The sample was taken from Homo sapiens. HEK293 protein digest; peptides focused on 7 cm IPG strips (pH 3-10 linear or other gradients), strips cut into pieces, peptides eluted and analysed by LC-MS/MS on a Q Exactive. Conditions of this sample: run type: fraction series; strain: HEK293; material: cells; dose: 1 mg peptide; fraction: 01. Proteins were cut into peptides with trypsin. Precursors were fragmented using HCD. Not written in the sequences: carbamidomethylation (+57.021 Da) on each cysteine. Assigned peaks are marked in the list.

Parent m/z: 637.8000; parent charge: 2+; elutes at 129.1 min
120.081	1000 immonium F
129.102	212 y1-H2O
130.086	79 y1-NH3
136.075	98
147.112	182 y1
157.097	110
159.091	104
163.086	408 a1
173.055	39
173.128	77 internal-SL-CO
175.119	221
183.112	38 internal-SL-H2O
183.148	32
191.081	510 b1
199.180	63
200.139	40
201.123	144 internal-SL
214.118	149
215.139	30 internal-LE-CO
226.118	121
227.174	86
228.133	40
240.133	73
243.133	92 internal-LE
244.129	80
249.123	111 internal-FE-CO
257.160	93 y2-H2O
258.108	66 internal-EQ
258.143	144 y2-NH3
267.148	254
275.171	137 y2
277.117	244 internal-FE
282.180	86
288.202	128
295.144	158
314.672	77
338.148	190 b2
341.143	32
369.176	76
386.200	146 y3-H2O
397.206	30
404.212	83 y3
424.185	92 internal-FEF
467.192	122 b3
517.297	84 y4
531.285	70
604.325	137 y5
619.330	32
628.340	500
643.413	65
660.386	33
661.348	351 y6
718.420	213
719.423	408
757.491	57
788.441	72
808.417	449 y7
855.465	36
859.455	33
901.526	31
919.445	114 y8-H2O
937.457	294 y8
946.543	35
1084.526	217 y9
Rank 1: (+43.01)-FFEFGSLEQK [highly likely, 90%]
PTMs: carbamylation on the N-terminus
Formula: C60H83N13O18
Precursor error: -9.8 ppm
Backbone bonds with an ion: 9 of 9
From protein: Pumilio homolog 1 (PUM1, Q14671)
Residues: 905-914
Neutral mass: 1273.585 Da
Stretches of unproven order: none